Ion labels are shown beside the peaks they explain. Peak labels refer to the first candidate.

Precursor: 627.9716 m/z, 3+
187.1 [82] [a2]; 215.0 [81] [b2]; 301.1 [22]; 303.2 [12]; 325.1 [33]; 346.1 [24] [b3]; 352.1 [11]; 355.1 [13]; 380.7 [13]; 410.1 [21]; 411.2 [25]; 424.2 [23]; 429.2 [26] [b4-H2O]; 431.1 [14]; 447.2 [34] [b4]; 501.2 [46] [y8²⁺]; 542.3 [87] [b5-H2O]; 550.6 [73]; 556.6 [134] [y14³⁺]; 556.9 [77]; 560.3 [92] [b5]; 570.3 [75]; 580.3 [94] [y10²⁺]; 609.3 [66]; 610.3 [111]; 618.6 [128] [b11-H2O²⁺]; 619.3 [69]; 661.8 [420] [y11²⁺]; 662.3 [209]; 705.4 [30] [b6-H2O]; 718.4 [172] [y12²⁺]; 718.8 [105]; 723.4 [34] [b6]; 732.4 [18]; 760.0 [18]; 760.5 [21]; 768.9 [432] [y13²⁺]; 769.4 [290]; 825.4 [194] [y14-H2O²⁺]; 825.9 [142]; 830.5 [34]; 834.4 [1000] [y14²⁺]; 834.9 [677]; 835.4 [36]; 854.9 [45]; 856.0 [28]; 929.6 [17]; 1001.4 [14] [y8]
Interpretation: TLMTLYSAPDC[Carbamidomethyl]VFAHR
ID confidence: 90%
PTMs: carbamidomethylation on C11; Chemical formula: C83H128N22O24S2; Theoretical neutral mass: 1880.8913 Da; Precursor mass error: +0.9 ppm; Matched intensity: 58%; Cleavages seen: 6 of 15; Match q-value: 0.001; From protein: Stringent starvation protein A (BAE27_07705, A0A1E7YVZ5); Location: 9-24; Taxon: Acidithiobacillus caldus; Precursor neutral mass: 1880.893 Da; Order not shown by the fragments: T1-L2, S7-A8, P9-R16

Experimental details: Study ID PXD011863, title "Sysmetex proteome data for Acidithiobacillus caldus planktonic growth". The sample was prepared from Acidithiobacillus caldus. Sample details: material: planktonic cells. Digestion: trypsin. The spectra were recorded on LTQ Orbitrap Elite. Fragment tolerance: 0.5 m/z.